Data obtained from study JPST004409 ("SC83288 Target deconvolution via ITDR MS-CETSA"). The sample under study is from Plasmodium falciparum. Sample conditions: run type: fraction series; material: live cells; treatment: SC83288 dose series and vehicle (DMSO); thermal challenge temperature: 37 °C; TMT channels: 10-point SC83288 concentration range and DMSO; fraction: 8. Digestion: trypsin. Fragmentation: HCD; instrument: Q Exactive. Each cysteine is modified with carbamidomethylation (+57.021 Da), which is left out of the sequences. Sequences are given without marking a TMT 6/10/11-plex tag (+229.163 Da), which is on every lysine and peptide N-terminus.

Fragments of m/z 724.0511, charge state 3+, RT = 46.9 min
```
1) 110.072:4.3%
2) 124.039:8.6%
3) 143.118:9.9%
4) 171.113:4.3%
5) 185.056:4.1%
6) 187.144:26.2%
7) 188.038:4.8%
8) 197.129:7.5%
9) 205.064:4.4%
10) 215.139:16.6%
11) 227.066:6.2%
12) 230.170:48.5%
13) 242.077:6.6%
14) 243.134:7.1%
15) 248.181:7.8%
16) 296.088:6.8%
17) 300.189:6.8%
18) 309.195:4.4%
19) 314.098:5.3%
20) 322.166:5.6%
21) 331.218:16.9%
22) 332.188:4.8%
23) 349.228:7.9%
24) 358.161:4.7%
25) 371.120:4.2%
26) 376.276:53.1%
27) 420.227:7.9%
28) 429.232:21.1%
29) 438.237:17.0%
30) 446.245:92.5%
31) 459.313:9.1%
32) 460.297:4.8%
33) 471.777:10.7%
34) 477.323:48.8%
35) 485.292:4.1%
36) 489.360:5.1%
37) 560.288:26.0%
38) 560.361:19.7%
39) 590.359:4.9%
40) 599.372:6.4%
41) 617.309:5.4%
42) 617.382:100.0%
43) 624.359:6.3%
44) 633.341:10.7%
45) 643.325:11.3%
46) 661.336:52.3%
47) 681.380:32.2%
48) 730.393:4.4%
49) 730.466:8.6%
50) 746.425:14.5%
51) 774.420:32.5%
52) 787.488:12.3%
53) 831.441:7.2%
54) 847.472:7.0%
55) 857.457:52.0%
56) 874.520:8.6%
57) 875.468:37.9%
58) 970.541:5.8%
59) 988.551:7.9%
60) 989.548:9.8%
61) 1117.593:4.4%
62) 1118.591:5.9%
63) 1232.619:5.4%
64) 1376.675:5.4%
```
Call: TN[Deamidated]NTLTIEDSGIGM[Oxidation]TK - 0.95; or TNN[Deamidated]TLTIEDSGIGM[Oxidation]TK - 0.05
PTMs: deamidation on N2 and oxidation on M14
Formula: C85[13C]8H158N20[15N]2O34S
Calculated mass: 2169.1241 Da
Precursor error: +3.4 ppm
Explained intensity: 82%
Bonds covered: 14 of 15
Residues whose order the peaks leave open: S10-G11
Peak assignments (best match):
```
1) 110.072:4.3% <?>
2) 124.039:8.6% <?>
3) 143.118:9.9% <internal GI-28>
4) 171.113:4.3% <internal GI>
5) 185.056:4.1% <?>
6) 187.144:26.2% <internal TL-28>
7) 188.038:4.8% <?>
8) 197.129:7.5% <internal TL-18>
9) 205.064:4.4% <internal GM[Oxidation]>
10) 215.139:16.6% <internal TL>
11) 227.066:6.2% <?>
12) 230.170:48.5% <intact tag>
13) 242.077:6.6% <?>
14) 243.134:7.1% <internal IE>
15) 248.181:7.8% <?>
16) 296.088:6.8% <?>
17) 300.189:6.8% <?>
18) 309.195:4.4% <?>
19) 314.098:5.3% <?>
20) 322.166:5.6% <?>
21) 331.218:16.9% <b1>
22) 332.188:4.8% <y4-18^2>
23) 349.228:7.9% <?>
24) 358.161:4.7% <internal IED>
25) 371.120:4.2% <?>
26) 376.276:53.1% <y1>
27) 420.227:7.9% <?>
28) 429.232:21.1% <?>
29) 438.237:17.0% <?>
30) 446.245:92.5% <b2>
31) 459.313:9.1% <y2-18>
32) 460.297:4.8% <y2-17>
33) 471.777:10.7% <?>
34) 477.323:48.8% <y2>
35) 485.292:4.1% <?>
36) 489.360:5.1% <?>
37) 560.288:26.0% <b3>
38) 560.361:19.7% <y3-64>
39) 590.359:4.9% <?>
40) 599.372:6.4% <?>
41) 617.309:5.4% <?>
42) 617.382:100.0% <y4-64>
43) 624.359:6.3% <y3>
44) 633.341:10.7% <a4>
45) 643.325:11.3% <b4-18>
46) 661.336:52.3% <b4>
47) 681.380:32.2% <y4>
48) 730.393:4.4% <?>
49) 730.466:8.6% <y5-64>
50) 746.425:14.5% <a5>
51) 774.420:32.5% <b5>
52) 787.488:12.3% <y6-64>
53) 831.441:7.2% <?>
54) 847.472:7.0% <a6>
55) 857.457:52.0% <b6-18>
56) 874.520:8.6% <y7-64>
57) 875.468:37.9% <b6>
58) 970.541:5.8% <b7-18>
59) 988.551:7.9% <b7>
60) 989.548:9.8% <y8-64>
61) 1117.593:4.4% <b8>
62) 1118.591:5.9% <y9-64>
63) 1232.619:5.4% <b9>
64) 1376.675:5.4% <b11>
```